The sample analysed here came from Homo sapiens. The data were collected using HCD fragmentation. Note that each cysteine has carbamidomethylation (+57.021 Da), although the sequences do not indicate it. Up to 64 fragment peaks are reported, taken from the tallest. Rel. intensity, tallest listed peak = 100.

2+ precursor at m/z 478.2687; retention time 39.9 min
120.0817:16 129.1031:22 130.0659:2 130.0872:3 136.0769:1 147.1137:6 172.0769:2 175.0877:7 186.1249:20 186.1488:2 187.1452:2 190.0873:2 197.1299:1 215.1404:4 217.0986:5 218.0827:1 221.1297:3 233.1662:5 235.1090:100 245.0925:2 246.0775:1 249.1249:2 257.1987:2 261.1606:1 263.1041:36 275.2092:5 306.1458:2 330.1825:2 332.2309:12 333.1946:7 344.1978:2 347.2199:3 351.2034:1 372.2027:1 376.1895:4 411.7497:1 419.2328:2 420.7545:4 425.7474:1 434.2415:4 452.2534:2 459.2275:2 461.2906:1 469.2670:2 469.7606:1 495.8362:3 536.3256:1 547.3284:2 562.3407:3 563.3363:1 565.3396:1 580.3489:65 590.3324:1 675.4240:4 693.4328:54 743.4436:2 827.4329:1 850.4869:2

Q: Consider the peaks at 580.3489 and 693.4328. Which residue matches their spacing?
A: Observed 113.0839, residue mass 113.0841, matched to leucine or isoleucine (L/I).

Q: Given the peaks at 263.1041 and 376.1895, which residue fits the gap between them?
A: Spacing 113.0854 -> leucine or isoleucine (L/I), residue mass 113.0841.

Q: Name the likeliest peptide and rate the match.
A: DFITFGKK - 0.99

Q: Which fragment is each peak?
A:
| m/z | ion |
|---|---|
| 147.1137 | y1 |
| 275.2092 | y2 |
| 332.2309 | y3 |
| 580.3489 | y5 |
| 693.4328 | y6 |
| 347.2199 | y6^2+ |
| 420.7545 | y7^2+ |
| 263.1041 | b2 |
| 376.1895 | b3 |
| 129.1031 | y1-H2O |
| 130.0872 | y1-NH3 |
| 257.1987 | y2-H2O |
| 461.2906 | y4-H2O |
| 562.3407 | y5-H2O |
| 675.4240 | y6-H2O |
| 411.7497 | y7-H2O^2+ |
| 245.0925 | b2-H2O |
| 459.2275 | b4-H2O |
| 235.1090 | a2 |
| 469.2670 | precursor-H2O^2+ |
| 186.1249 | int. GK |
| 187.1452 | int. IT-CO |
| 197.1299 | int. IT-H2O |
| 215.1404 | int. IT |
| 221.1297 | int. TF-CO |
| 233.1662 | int. FI-CO |
| 249.1249 | int. TF |
| 261.1606 | int. FI |
| 306.1458 | int. TFG |
| 333.1946 | int. FGK |
| 419.2328 | int. ITFG |
| 434.2415 | int. TFGK |
| 120.0817 | immonium F |